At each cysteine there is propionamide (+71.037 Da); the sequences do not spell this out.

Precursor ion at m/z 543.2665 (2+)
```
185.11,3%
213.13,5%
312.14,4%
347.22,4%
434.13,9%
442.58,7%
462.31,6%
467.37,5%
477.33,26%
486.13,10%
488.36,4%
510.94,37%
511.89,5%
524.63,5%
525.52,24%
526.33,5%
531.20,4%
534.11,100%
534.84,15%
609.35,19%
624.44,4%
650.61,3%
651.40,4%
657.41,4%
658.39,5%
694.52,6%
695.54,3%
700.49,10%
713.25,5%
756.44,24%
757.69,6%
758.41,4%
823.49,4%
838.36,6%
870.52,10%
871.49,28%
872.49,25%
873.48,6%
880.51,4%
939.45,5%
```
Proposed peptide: GGSQFFDVTK
Confidence in the match: 0.99
Explained intensity: 46%; Bond coverage: 7 of 9; Neutral mass: 1084.518 Da
Peak annotations: 185.11 (b3-NH3); 312.14 (b4-H2O); 347.22 (y3); 462.31 (y4); 477.33 (b5); 486.13 (y8++); 534.11 (precursor-H2O++); 609.35 (y5); 624.44 (b6); 756.44 (y6); 838.36 (b8); 939.45 (b9)

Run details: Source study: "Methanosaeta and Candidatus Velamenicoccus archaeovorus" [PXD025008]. Sample details: run type: fraction series; organism: Methanosaeta and Candidatus Velamenicoccus archaeovorus (enrichment culture); material: cells; medium: methanogenic medium with limonene as carbon source; extract: 10 000 S pellet (10kS cells); fraction: gel slice 02. The protease here was trypsin. Spectra from LTQ Orbitrap Velos, fragmentation method CID. Fragment tolerance: 0.5 m/z.